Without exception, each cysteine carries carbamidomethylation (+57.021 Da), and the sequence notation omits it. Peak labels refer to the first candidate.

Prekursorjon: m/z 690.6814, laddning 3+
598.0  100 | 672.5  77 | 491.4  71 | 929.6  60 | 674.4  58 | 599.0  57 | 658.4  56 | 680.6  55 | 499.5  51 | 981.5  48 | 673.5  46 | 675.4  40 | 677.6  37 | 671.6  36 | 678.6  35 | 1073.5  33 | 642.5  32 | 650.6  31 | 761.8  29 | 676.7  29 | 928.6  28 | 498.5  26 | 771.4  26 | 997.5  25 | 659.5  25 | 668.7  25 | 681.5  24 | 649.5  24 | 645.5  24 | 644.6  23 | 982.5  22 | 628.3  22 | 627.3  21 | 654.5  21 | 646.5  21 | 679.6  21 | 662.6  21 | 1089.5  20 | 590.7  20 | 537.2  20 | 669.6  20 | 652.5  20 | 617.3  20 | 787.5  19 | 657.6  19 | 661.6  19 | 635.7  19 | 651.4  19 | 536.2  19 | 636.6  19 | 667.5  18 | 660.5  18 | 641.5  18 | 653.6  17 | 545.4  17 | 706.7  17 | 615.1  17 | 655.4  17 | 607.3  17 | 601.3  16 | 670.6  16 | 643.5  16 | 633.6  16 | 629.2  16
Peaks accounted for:
y4	601.3
y5 +G	658.4
y6 +I	771.4
y8 +PL	981.5
y8++	491.4
y15++	929.6
b9	1089.5
b9++	545.4
b11++ +PL	650.6
y5 M+1	659.5
y8 M+1	982.5
Peptide: LVEYHQM(+15.99)TAPLIGYYQK
Reliability: doubtful, 35%
Lower-ranked matches: nothing close

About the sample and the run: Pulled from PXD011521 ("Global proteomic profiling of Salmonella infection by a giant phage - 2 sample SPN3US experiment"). Protease for the digest: trypsin. Acquisition was done on LTQ Orbitrap Velos. The fragment scans are low resolution (about ±0.5 m/z).